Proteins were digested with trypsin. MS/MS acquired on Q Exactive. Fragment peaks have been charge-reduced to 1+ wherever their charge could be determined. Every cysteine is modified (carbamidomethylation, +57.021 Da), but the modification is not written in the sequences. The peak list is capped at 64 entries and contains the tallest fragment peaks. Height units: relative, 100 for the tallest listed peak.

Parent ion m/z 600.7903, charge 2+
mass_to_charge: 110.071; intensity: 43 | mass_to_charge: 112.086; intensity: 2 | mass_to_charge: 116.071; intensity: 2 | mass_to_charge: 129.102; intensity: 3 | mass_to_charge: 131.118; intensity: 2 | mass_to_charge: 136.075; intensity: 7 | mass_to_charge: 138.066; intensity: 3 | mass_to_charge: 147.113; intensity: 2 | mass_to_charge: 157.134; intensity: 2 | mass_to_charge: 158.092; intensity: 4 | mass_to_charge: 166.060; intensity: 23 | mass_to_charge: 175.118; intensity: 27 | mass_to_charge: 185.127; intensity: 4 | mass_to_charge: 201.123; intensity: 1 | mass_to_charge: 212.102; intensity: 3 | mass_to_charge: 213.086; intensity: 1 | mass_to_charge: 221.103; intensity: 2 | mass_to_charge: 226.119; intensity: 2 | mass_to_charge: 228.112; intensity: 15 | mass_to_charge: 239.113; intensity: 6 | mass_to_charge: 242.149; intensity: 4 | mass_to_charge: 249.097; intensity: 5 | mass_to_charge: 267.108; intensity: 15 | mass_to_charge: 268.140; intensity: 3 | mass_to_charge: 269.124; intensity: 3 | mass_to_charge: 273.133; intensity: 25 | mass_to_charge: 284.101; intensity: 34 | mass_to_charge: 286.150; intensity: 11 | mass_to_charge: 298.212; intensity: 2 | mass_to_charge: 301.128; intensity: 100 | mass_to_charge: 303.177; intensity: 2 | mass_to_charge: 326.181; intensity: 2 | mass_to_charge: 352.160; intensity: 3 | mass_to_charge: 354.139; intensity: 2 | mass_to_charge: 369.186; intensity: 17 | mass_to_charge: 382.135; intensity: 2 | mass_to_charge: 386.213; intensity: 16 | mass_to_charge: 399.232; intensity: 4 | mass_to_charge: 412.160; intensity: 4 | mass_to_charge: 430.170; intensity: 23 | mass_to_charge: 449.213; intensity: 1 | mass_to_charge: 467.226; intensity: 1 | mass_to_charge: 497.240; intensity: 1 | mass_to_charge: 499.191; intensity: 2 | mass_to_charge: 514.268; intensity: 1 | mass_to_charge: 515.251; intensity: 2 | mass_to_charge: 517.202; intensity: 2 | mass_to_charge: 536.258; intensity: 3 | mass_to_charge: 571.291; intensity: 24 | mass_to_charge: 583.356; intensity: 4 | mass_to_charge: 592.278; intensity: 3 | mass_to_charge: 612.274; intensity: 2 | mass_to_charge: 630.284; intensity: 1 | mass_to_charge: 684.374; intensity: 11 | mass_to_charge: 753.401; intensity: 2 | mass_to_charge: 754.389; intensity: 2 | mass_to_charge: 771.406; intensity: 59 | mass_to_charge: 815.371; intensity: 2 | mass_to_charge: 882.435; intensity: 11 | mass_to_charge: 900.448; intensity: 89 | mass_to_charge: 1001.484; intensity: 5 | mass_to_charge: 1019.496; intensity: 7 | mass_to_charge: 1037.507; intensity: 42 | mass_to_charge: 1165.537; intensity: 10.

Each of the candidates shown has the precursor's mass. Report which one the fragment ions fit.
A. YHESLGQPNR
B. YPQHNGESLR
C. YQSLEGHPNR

YHESLGQPNR, candidate A.

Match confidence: 0.99
Peak identities: 110.071 is imm(H), 112.086 is imm(R-NH3), 136.075 is imm(Y), 158.092 is y1-NH3, 175.118 is y1, 201.123 is internal SL, 212.102 is internal PN, 226.119 is internal QP, 239.113 is internal HE-CO, 249.097 is internal HE-H2O, 267.108 is internal HE, 273.133 is a2, 286.150 is y5^2, 301.128 is b2, 354.139 is internal HES, 369.186 is y3-NH3, 386.213 is y3, 412.160 is b3-H2O, 430.170 is b3, 467.226 is internal HESL, 497.240 is y4-NH3, 499.191 is b4-H2O, 514.268 is y4, 517.202 is b4, 571.291 is y5, 592.278 is parent-NH3^2, 612.274 is b5-H2O, 630.284 is b5, 684.374 is y6, 753.401 is y7-H2O, 771.406 is y7, 815.371 is b7, 882.435 is y8-H2O, 900.448 is y8, 1019.496 is y9-H2O, 1037.507 is y9